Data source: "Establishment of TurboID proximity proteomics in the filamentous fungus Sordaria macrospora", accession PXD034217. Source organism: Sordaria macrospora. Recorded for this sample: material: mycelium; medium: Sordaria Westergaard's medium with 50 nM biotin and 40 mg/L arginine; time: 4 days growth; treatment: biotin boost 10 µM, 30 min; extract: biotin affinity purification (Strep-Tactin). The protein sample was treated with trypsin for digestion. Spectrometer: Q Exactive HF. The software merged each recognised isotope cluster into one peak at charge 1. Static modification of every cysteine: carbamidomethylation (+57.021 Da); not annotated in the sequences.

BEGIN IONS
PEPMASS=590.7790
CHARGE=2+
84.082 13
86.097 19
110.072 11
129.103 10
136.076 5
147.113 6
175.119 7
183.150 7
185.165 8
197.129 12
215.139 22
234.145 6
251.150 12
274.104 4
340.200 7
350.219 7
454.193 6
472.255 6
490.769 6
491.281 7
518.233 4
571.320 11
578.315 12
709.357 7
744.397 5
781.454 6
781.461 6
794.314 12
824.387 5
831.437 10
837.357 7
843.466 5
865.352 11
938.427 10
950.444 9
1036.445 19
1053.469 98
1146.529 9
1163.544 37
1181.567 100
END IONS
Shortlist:
1. EINDMSGSLSK - 0.99
Modified residues: none
Elemental formula: C47H81N13O20S
Theoretical neutral mass: 1179.5442 Da
Explained intensity: 22%
Backbone bonds with an ion: 7 of 10
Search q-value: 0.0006
Protein's organism: Sordaria macrospora
Precursor neutral mass: 1179.543 Da
Order taken from the database: E1-I2, G7-L9
Peak annotations:
| m/z | ion |
|---|---|
| 147.113 | y1 |
| 234.145 | y2 |
| 491.281 | y5 |
| 578.315 | y6 |
| 709.357 | y7 |
| 824.387 | y8 |
| 938.427 | y9 |
| 129.103 | y1-H2O |
| 454.193 | b4-H2O |
| 215.139 | a2 |
| 84.082 | immonium K-NH3 |
| 86.097 | immonium L/I |